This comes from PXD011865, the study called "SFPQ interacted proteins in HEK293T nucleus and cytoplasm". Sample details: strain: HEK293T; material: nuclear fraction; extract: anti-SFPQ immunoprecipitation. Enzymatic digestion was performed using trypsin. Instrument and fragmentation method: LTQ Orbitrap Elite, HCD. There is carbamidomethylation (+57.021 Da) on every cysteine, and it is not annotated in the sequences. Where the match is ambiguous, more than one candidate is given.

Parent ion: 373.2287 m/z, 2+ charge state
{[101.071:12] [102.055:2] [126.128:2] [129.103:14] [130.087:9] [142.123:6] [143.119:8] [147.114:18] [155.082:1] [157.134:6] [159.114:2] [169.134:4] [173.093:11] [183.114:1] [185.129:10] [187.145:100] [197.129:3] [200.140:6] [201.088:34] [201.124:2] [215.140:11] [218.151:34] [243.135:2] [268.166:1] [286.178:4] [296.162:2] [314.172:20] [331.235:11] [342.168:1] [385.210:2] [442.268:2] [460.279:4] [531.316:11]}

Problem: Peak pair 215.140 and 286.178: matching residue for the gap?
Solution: The spacing comes out at 71.038. That corresponds to alanine (A), residue mass 71.037.

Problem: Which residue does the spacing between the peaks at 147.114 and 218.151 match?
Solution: They sit 71.037 apart, and that matches alanine (A) (residue mass 71.037).

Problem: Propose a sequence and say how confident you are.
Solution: TLAEIAK, very strong

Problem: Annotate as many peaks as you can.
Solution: imm. E at 102.06 | y1-H2O at 129.10 | y1-NH3 at 130.09 | y1 at 147.11 | LA-CO internal at 157.13 | AE-CO internal at 173.09 | LA internal at 185.13 | a2 at 187.15 | b2-H2O at 197.13 | y2-H2O at 200.14 | AE internal at 201.09 | y2-NH3 at 201.12 | b2 at 215.14 | y2 at 218.15 | EI internal at 243.14 | b3-H2O at 268.17 | b3 at 286.18 | LAE-H2O internal at 296.16 | LAE internal at 314.17 | y3 at 331.24 | AEIA internal at 385.21 | y4-H2O at 442.27 | y4 at 460.28 | y5 at 531.32

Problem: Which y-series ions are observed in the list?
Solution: y1, y2, y3, y4 and y5.

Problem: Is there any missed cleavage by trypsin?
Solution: No, none.

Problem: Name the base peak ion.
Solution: The ion a2 gives the peak at m/z 187.145; it corresponds to the first 2 residues (TL), charge 1+, minus CO.

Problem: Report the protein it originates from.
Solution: Paraspeckle component 1 (PSPC1, Q8WXF1), residues 128 to 134; number of other genes with the same peptide: 1.